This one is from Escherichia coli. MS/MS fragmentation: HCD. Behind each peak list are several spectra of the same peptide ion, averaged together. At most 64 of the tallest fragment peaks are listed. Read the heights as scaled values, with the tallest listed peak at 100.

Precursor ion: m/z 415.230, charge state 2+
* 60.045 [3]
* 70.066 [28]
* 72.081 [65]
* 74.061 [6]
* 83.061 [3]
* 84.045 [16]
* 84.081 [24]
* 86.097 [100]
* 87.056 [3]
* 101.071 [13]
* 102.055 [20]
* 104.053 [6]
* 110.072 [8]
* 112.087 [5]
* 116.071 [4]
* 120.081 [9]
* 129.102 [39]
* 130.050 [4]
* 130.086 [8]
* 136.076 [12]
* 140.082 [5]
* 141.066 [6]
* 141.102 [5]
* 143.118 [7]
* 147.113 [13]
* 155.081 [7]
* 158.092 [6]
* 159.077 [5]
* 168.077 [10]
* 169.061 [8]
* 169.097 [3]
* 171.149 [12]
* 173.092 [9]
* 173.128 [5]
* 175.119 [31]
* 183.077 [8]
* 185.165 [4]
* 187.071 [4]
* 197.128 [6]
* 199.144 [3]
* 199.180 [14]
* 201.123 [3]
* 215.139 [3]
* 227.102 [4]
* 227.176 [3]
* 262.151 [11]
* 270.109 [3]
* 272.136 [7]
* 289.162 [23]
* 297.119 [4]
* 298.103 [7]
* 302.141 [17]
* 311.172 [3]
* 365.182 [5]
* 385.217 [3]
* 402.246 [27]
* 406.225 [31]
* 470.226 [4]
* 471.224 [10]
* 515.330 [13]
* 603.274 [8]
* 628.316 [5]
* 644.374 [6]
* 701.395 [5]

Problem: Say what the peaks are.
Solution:
m/z 84.045: imm(E-H2O)
m/z 86.097: imm(L/I)
m/z 87.056: imm(N)
m/z 101.071: a1
m/z 102.055: imm(E)
m/z 112.087: imm(R-NH3)
m/z 158.092: a2
m/z 168.077: b2-H2O
m/z 169.061: b2-NH3
m/z 175.119: y1
m/z 272.136: y2-NH3
m/z 289.162: y2
m/z 297.119: b3-H2O
m/z 298.103: b3-NH3
m/z 385.217: y3-NH3
m/z 402.246: y3
m/z 406.225: parent-H2O++
m/z 515.330: y4
m/z 644.374: y5
m/z 701.395: y6

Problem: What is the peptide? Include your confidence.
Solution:
1) QGELLNR 0.99